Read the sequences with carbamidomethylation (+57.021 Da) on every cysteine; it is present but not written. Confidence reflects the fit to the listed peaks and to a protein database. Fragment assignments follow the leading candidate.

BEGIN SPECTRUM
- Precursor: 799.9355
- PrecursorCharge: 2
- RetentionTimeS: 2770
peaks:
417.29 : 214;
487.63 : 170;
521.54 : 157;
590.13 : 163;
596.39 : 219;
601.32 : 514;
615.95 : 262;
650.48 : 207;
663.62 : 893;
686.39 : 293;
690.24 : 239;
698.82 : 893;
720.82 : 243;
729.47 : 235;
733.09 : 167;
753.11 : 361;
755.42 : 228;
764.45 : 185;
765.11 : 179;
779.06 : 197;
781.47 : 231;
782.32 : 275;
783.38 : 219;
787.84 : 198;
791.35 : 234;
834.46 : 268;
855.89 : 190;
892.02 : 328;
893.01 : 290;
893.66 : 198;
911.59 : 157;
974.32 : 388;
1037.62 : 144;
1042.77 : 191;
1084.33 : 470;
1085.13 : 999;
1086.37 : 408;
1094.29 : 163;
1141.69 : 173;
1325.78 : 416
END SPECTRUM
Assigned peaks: 663.62: y13++, 698.82: y14++, 1325.78: y13, 686.39: b7, 755.42: b8-H2O, 1042.77: y10
Best candidate: TTAPDAESIILATAPK, probable
Modifications: none
Calculated mass: 1597.8563 Da
Share of listed intensity explained: 24%
Order taken from the database: P4-A6, S8-K16

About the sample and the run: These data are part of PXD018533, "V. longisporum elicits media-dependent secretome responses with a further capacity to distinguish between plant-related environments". The origin of the sample is Verticillium longisporum. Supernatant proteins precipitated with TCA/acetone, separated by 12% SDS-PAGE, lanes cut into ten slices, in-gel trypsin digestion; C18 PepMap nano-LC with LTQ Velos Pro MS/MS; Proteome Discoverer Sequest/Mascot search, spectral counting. Conditions of this sample: strain: Vl43; material: culture supernatant (exoproteome); medium: simulated xylem medium; time: 4 days in test medium after 4 days pre-culture. Proteolysis was carried out with trypsin. The peptide ions were fragmented by CID; the mass spectrometer was LTQ Orbitrap Velos. Fragment tolerance: 0.5 m/z.